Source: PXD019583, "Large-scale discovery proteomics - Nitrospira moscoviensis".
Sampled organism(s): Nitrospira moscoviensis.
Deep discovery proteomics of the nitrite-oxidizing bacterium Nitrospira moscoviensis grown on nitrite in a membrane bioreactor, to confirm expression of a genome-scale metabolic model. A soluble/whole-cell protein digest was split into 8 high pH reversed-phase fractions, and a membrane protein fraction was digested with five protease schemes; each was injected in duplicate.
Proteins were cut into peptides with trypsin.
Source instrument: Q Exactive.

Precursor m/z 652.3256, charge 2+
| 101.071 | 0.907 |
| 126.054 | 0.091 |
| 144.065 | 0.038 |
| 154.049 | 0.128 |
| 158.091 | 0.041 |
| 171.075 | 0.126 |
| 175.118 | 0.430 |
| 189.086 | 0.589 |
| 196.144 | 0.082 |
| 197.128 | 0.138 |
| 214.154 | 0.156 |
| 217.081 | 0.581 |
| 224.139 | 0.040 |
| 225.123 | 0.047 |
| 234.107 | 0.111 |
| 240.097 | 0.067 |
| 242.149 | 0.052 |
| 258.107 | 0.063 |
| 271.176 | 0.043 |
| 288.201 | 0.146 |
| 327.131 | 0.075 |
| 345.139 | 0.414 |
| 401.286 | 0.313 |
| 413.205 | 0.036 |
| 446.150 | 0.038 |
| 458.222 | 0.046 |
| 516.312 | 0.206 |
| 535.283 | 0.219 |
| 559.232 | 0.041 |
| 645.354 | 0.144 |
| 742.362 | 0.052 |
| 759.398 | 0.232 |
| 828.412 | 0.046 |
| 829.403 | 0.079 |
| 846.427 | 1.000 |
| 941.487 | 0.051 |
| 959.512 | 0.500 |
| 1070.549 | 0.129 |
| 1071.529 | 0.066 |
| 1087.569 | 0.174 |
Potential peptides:
1. SEQLSNEDLIR | 99%
Molecular formula: C53H90N16O22; Explained intensity: 87%; Cleavages seen: 9 of 10; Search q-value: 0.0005; Protein: Methionine synthase (metH, A0A0K2GCU2); Taxon: Nitrospira moscoviensis; Neutral mass: 1302.637 Da; Residues whose order the peaks leave open: S1-E2
Annotated peaks:
175.118	y(1)
288.201	y(2)
401.286	y(3)
516.312	y(4)
645.354	y(5)
759.398	y(6)
846.427	y(7)
959.512	y(8)
1087.569	y(9)
217.081	b(2)
345.139	b(3)
458.222	b(4)
158.091	y(1)-17
271.176	y(2)-17
742.362	y(6)-17
828.412	y(7)-18
829.403	y(7)-17
1070.549	y(9)-17
535.283	y(9)-18^2
327.131	b(3)-18
189.086	a(2)
214.154	internal QL-28
240.097	internal EQ-18
242.149	internal QL
258.107	internal EQ
446.150	internal SNED
101.071	imm Q